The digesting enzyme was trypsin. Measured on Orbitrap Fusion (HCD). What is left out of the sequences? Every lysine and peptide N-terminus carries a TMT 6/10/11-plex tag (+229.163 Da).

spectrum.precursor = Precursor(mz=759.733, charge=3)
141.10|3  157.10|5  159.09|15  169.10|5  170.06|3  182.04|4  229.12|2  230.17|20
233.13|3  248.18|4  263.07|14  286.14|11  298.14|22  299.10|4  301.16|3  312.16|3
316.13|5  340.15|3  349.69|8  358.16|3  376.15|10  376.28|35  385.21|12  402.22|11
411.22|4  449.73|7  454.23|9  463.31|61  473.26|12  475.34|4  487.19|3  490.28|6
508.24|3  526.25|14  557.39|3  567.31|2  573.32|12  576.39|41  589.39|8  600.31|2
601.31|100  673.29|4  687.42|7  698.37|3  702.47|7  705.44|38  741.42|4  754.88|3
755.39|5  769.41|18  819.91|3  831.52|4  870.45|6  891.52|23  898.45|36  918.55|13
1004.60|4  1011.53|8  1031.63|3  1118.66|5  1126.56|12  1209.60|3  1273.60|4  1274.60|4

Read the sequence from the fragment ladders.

The precursor's neutral mass is 2276.177 Da, given m/z 759.733 and charge 3+.

For the y series, read from the C-terminus and start from water plus a proton (19.018):
y1 376.28: +357.26 = K(+229.16)
y2 463.31: +87.03 = S
y3 576.39: +113.08 = L/I
y4 705.44: +129.05 = E
y5 891.52: +186.08 = W
y6 1004.60: +113.08 = L/I
The gap from the last y ion to the whole peptide (MH+) is 1272.58, which corresponds to a stretch of undetermined residues

From a start of one proton (1.007), the b ions read from the N-terminal end:
b2 402.22: +401.21 = perhaps D + G, after taking off the terminal +229.16 (order unknown)
b3 473.26: +71.04 = A
b4 601.31: +128.05 = Q
b5 698.37: +97.06 = P
b6 769.41: +71.04 = A
b7 898.45: +129.04 = E
b8 1011.53: +113.08 = L/I
b9 1126.56: +115.03 = D
b10 1273.60: +147.04 = M(+15.99)

So far the sequence reads [gap 401.21]AQPAELDM(+15.99)LWELSK, with masses in place of the unread parts. Read L as L or I.

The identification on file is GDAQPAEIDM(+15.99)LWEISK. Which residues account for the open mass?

(+229.16)-GD accounts for the 401.21 gap (calc. 401.211).
Its calculated mass is 2276.176 Da, and the precursor gives 2276.177.

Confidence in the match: confident, 99%
Peak assignments:
- 141.10: int PA-CO
- 159.09: W immonium
- 169.10: int PA
- 229.12: int ID
- 230.17: tag ion
- 263.07: int DM(+15.99)
- 298.14: int PAE
- 316.13: int WE
- 340.15: int EID-H2O
- 358.16: int EID
- 376.15: int IDM(+15.99)
- 376.28: y1
- 402.22: b2
- 411.22: int PAEI
- 463.31: y2
- 473.26: b3
- 526.25: int PAEID
- 567.31: y7-H2O++
- 573.32: a4
- 576.39: y3
- 601.31: b4
- 673.29: int PAEIDM(+15.99)
- 687.42: y4-H2O
- 698.37: b5
- 705.44: y4
- 741.42: a6
- 769.41: b6
- 870.45: a7
- 891.52: y5
- 898.45: b7
- 1004.60: y6
- 1011.53: b8
- 1126.56: b9
- 1209.60: b10-CH4SO
- 1273.60: b10
- 1274.60: b10 isotope